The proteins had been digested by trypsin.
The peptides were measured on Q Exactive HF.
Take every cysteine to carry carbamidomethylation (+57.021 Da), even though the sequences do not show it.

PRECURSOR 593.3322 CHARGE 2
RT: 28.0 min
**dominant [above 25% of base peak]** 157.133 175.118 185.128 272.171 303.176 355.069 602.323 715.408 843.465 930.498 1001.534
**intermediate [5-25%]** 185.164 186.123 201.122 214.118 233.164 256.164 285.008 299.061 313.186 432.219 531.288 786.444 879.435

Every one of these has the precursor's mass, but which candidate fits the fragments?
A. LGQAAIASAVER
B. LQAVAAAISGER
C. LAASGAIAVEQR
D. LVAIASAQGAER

(C)
b and y ions that find a matching peak: 1 for A, 2 for B, 12 for C and 2 for D.

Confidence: confident, 99%
Peaks accounted for: 175.118 y1 | 303.176 y2 | 432.219 y3 | 531.288 y4 | 602.323 y5 | 715.408 y6 | 786.444 y7 | 843.465 y8 | 930.498 y9 | 1001.534 y10 | 185.128 b2 | 256.164 b3 | 157.133 a2 | 313.186 internal GAIA